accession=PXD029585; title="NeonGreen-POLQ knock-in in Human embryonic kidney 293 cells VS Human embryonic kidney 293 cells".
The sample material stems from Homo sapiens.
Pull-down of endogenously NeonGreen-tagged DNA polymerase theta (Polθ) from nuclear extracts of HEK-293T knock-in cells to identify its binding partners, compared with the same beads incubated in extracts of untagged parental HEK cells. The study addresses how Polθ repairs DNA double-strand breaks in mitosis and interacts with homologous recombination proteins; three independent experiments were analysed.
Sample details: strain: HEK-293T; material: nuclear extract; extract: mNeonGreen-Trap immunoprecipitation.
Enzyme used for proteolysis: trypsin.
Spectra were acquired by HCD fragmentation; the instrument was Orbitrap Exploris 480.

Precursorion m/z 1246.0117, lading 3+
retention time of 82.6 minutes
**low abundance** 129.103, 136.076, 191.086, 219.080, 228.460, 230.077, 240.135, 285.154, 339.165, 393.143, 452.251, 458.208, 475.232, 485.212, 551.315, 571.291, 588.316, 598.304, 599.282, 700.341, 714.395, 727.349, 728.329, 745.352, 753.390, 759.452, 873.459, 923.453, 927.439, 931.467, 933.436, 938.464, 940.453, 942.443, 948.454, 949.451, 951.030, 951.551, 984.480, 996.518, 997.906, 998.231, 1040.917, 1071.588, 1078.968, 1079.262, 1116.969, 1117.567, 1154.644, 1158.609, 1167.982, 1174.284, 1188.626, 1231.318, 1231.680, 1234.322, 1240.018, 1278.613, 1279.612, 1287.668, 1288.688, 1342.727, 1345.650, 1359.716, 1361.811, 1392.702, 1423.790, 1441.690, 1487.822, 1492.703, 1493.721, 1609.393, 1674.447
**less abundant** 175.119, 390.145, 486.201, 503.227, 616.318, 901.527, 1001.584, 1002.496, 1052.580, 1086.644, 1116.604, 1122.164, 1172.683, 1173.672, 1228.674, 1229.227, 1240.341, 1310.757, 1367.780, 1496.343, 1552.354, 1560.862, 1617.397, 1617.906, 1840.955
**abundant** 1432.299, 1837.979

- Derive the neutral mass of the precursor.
  3735.013 Da, i.e. (m/z − 1.00728) × 3.

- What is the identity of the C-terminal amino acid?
  R (arginine).

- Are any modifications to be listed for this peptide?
  No modifications to list.

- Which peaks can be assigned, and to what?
  - 175.119: y1
- 714.395: y6
- 1052.580: y9
- 1361.811: y12
- 759.452: y13 2+
- 901.527: y16 2+
- 1001.584: y18 2+
- 1086.644: y20 2+
- 1122.164: y21 2+
- 1172.683: y22 2+
- 1229.227: y23 2+
- 1310.757: y24 2+
- 1367.780: y25 2+
- 1432.299: y26 2+
- 1496.343: y27 2+
- 1560.862: y28 2+
- 1617.397: y29 2+
- 219.080: b2
- 390.145: b4
- 503.227: b5
- 616.318: b6
- 745.352: b7
- 873.459: b8
- 1002.496: b9
- 1279.612: b11
- 1392.702: b12
- 1493.721: b13
- 996.518: b19 2+
- 1342.727: b25 2+
- 1423.790: y26-NH3 2+
- 1487.822: y27-NH3 2+
- 1552.354: y28-NH3 2+
- 485.212: b5-H2O
- 486.201: b5-NH3
- 598.304: b6-H2O
- 599.282: b6-NH3
- 727.349: b7-H2O
- 728.329: b7-NH3
- 984.480: b9-H2O
- 191.086: a2
- 475.232: a5
- 588.316: a6
- 1240.018: prec-H2O 3+
- 1240.341: prec-NH3 3+
- 285.154: GNL internal
- 136.076: immonium Y
- 1617.906: y29 2+ iso1

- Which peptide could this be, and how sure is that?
  - SMGNLLEKENYLTAGLTVGQVRPLVPLQPVTQNR, very high